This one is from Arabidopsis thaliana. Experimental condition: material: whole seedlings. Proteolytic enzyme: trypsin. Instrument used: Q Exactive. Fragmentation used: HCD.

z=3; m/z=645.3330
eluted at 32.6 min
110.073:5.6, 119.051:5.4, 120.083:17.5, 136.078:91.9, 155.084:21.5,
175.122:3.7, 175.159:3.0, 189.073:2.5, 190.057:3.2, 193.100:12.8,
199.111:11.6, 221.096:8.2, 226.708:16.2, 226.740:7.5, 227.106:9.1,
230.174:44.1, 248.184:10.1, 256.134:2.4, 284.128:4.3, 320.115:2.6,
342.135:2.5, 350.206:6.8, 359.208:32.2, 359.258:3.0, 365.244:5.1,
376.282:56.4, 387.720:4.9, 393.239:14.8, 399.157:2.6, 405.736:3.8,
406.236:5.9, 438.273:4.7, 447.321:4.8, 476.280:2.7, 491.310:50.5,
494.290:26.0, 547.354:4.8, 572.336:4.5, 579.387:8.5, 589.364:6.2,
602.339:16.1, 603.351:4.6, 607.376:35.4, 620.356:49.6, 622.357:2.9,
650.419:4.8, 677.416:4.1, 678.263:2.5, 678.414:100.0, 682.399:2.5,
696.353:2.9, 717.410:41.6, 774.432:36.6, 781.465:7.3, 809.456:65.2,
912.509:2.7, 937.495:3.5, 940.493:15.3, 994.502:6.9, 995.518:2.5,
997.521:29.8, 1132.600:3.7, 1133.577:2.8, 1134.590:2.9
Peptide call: (+229.16)-YTIAMMGYGPEDK(+229.16) - 90%
Chemical formula: C81[13C]8H138N16[15N]2O25S2 | Monoisotopic mass: 1932.9731 Da | Mass error: +2.1 ppm | Neutral mass: 1932.977 Da
Ions assigned:
110.073:5.6 ?, 119.051:5.4 ?, 120.083:17.5 ?, 136.078:91.9 Y immonium, 155.084:21.5 int GP,
175.122:3.7 ?, 175.159:3.0 ?, 189.073:2.5 int MG, 190.057:3.2 ?, 193.100:12.8 int GY-28,
199.111:11.6 int PE-28, 221.096:8.2 int GY, 226.708:16.2 ?, 226.740:7.5 ?, 227.106:9.1 int PE,
230.174:44.1 cleaved tag, 248.184:10.1 ?, 256.134:2.4 ?, 284.128:4.3 int GPE, 320.115:2.6 int MMG,
342.135:2.5 int PED, 350.206:6.8 y4-18^2, 359.208:32.2 y4^2, 359.258:3.0 y1-17, 365.244:5.1 a1,
376.282:56.4 y1, 387.720:4.9 y5^2, 393.239:14.8 b1, 399.157:2.6 int GPED, 405.736:3.8 ?,
406.236:5.9 ?, 438.273:4.7 ?, 447.321:4.8 ?, 476.280:2.7 b2-18, 491.310:50.5 y2,
494.290:26.0 b2, 547.354:4.8 ?, 572.336:4.5 ?, 579.387:8.5 ?, 589.364:6.2 b3-18,
602.339:16.1 y3-18, 603.351:4.6 y3-18 iso1, 607.376:35.4 b3, 620.356:49.6 y3, 622.357:2.9 ?,
650.419:4.8 a4, 677.416:4.1 ?, 678.263:2.5 ?, 678.414:100.0 b4, 682.399:2.5 ?,
696.353:2.9 ?, 717.410:41.6 y4, 774.432:36.6 y5, 781.465:7.3 a5, 809.456:65.2 b5,
912.509:2.7 a6, 937.495:3.5 y6, 940.493:15.3 b6, 994.502:6.9 ?, 995.518:2.5 ?,
997.521:29.8 b7, 1132.600:3.7 ?, 1133.577:2.8 ?, 1134.590:2.9 ?